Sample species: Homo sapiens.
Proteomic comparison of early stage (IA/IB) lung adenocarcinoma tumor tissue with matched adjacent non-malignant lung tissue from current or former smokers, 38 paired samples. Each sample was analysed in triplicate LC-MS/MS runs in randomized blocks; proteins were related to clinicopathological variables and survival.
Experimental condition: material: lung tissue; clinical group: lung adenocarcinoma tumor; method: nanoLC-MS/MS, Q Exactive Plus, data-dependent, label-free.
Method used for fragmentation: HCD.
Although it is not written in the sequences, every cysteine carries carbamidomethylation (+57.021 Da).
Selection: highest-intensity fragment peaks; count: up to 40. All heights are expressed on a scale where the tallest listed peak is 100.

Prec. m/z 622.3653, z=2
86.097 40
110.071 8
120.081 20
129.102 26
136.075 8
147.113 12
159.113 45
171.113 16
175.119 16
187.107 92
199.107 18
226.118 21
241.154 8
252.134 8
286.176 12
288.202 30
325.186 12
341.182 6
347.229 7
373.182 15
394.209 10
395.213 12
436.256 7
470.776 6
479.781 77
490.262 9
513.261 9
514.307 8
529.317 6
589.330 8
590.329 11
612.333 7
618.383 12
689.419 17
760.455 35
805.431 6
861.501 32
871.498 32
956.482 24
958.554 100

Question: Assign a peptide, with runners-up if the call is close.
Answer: SVVPTAATAVSLK (confidence 0.99)

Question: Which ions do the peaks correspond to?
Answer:
y1 147.113
y3 347.229
y6 618.383
y7 689.419
y8 760.455
y9 861.501
y10 958.554
y10++ 479.781
y11++ 529.317
b2 187.107
b3 286.176
y1-H2O 129.102
y10-H2O++ 470.776
a2 159.113
internal-AV 171.113
internal-PT 199.107
internal-PTAA 341.182
Imm-L/I 86.097

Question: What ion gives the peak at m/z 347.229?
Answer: m/z 347.229 = y3; the last 3 residues (SLK), charge 1+.

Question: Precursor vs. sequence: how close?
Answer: The calculated m/z is 622.3665, so the error is -1.9 ppm.